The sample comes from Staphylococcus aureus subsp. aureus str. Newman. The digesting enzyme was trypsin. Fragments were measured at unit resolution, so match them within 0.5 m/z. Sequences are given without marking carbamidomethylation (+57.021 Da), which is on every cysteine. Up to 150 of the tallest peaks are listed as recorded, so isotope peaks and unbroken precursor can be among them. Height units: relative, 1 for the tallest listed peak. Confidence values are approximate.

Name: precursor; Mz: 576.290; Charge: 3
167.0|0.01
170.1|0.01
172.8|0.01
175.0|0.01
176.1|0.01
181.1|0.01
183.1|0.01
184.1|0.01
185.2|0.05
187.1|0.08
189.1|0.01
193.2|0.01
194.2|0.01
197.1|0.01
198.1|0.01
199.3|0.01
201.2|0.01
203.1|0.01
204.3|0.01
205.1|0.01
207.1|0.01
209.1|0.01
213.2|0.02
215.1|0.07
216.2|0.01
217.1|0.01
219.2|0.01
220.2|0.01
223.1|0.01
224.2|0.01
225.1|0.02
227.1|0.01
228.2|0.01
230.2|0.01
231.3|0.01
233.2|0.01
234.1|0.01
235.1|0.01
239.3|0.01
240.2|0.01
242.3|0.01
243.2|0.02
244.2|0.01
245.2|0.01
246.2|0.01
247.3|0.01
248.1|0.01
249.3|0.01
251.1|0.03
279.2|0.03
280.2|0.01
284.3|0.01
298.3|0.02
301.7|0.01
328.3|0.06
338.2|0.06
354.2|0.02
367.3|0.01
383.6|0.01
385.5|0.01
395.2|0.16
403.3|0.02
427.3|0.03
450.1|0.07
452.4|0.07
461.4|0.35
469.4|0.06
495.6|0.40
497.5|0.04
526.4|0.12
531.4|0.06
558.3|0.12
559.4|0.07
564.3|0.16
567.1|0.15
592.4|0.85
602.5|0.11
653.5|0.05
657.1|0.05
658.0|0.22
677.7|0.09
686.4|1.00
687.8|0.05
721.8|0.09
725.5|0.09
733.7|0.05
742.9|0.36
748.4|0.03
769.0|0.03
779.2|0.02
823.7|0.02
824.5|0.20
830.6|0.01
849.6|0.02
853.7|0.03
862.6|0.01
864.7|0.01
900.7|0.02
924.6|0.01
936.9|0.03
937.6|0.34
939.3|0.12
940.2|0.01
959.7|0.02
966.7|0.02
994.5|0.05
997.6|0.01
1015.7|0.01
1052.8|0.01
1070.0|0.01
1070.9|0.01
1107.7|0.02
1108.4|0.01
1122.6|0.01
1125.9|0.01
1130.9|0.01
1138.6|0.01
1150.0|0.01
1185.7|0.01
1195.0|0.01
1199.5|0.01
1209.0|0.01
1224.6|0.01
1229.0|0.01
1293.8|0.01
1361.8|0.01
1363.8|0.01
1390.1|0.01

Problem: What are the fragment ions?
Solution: 215.1: a2, 225.1: b2-18, 328.3: a3, 338.2: b3-18, 395.2: b4-18 or y10^3+, 403.3: y3, 495.6: y13^3+, 526.4: b5-18, 531.4: y4, 592.4: y10^2+, 602.5: y5, 658.0: y11^2+, 677.7: y12-18^2+ or y12-17^2+, 686.4: y12^2+, 742.9: y13^2+, 994.5: b9-18

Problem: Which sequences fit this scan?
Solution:
- ELLGMSHEDIAQTFK[+8.0142], 0.99

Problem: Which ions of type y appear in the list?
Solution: y3, y4, y5, y10, y11, y12 and y13.